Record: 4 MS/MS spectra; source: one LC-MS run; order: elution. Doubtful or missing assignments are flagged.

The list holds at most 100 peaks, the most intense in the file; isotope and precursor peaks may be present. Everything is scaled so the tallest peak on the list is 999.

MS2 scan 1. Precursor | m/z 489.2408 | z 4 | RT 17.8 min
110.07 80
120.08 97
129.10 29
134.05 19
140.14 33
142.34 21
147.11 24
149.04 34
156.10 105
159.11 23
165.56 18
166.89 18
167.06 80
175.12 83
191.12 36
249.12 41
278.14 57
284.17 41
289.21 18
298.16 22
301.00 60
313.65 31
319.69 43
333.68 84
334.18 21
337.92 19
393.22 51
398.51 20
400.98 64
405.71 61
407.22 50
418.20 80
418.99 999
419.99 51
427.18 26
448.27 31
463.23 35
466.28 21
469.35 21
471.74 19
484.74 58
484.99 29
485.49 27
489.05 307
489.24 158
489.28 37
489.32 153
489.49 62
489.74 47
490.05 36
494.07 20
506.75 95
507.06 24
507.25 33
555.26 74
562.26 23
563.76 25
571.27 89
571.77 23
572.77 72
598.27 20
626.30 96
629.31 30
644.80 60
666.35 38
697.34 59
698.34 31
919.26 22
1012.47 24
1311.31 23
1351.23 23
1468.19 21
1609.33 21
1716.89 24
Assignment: KK[+72.0211]HEAFESDLAAHQDR
P(correct): 55%
Close rivals: K[+72.0211]KHEAFESDLAAHQDR, probability 30%
Measured neutral mass: 1952.934 Da
Ions assigned for the first candidate:
110.07 → imm. H
120.08 → imm. F
175.12 → y1
278.14 → y4^2
298.16 → b4^2
313.65 → y5^2
333.68 → b5^2
334.18 → b5^2 isotope
405.71 → y7^2
407.22 → b6^2
418.20 → y3
448.27 → b3-H2O
463.23 → y8^2
466.28 → b3
471.74 → b7^2
484.74 → precursor-H2O^4
484.99 → precursor-NH3^4
489.24 → precursor^4
489.49 → precursor^4 isotope
489.74 → precursor^4 2nd isotope
506.75 → y9^2
507.25 → y9^2 isotope
555.26 → y4
562.26 → y10-H2O^2
563.76 → b9-H2O^2
571.27 → y10^2
571.77 → y10^2 isotope
572.77 → b9^2
626.30 → y5
629.31 → b10^2
644.80 → y11^2
666.35 → b5
697.34 → y6
698.34 → y6 isotope

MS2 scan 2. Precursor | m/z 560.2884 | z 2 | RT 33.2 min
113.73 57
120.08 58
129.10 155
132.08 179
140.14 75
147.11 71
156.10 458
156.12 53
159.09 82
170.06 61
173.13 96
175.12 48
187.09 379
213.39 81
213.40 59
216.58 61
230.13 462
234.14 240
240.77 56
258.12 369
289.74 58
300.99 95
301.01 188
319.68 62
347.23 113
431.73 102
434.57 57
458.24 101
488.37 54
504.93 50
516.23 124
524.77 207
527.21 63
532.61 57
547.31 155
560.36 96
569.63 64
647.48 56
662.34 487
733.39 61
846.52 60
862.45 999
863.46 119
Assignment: AWK[+72.0211]DAEISK
P(correct): 90%
Close rivals: none close
Monoisotopic mass: 1118.5608 Da; Intensity explained: 58%; Measured neutral mass: 1118.562 Da
Ions assigned:
129.10 → y1-H2O
147.11 → y1
159.09 → imm. W
230.13 → a2
234.14 → y2
258.12 → b2
347.23 → y3
431.73 → y7^2
458.24 → b3
516.23 → internal K[+72.0211]DAE
524.77 → y8^2
547.31 → y5
662.34 → y6
862.45 → y7
863.46 → y7 isotope

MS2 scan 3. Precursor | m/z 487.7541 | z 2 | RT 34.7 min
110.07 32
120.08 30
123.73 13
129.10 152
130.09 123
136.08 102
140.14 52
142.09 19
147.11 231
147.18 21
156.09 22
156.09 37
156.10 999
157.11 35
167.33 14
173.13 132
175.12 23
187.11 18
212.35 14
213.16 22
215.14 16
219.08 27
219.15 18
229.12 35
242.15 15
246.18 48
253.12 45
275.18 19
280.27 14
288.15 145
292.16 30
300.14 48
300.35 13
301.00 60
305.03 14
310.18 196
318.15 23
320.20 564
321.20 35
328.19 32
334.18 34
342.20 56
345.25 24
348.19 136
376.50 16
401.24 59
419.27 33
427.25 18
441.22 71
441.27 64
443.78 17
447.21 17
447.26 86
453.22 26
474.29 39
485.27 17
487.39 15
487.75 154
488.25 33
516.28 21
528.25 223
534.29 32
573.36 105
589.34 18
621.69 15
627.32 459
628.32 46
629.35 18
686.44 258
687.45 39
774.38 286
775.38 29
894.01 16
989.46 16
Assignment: K[+72.0211]FVSMYK
P(correct): 90%
Close rivals: none close
Monoisotopic mass: 973.4943 Da; Intensity explained: 56%; Measured neutral mass: 973.494 Da
Ions assigned:
120.08 → imm. F
129.10 → y1-H2O
130.09 → y1-NH3
136.08 → imm. Y
147.11 → y1
173.13 → a1
187.11 → internal VS
219.08 → internal SM
292.16 → y2-H2O
300.14 → internal VSM-H2O
310.18 → y2
318.15 → internal VSM
320.20 → a2
321.20 → a2 isotope
334.18 → internal FVS
348.19 → b2
419.27 → a3
441.22 → y3
447.26 → b3
487.75 → precursor^2
488.25 → precursor^2 isotope
516.28 → b4-H2O
528.25 → y4
534.29 → b4
627.32 → y5
628.32 → y5 isotope
774.38 → y6
775.38 → y6 isotope

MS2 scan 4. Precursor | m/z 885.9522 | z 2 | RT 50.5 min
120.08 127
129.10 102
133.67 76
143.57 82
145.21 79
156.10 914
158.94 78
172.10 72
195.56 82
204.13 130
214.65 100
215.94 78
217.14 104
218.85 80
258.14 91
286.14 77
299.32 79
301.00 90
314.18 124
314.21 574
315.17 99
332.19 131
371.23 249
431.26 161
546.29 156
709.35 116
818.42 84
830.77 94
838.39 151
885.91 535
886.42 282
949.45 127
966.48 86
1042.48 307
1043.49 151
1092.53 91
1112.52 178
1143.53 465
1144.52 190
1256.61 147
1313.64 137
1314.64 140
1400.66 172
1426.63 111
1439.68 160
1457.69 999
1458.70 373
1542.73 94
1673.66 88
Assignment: LK[+72.0211]GSGLTGFEYDVQGK
P(correct): 90%
Close rivals: none close
Monoisotopic mass: 1769.8836 Da; Intensity explained: 54%; Measured neutral mass: 1769.890 Da
Ions assigned:
120.08 → imm. F
129.10 → y1-H2O
204.13 → y2
258.14 → internal K[+72.0211]G
314.21 → b2
315.17 → y3-NH3
332.19 → y3
371.23 → b3
431.26 → y4
546.29 → y5
709.35 → y6
838.39 → y7
1042.48 → y9
1043.49 → y9 isotope
1143.53 → y10
1256.61 → y11
1313.64 → y12
1314.64 → y12 isotope
1400.66 → y13
1457.69 → y14
1458.70 → y14 isotope

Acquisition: The sample analysed here came from Frankliniella sp. BIOUG14947-G11. Sample conditions: material: whole insect; extract: anti-lactyllysine immunoaffinity enrichment. Proteolysis: trypsin. Fragmentation: HCD; instrument: Q Exactive HF.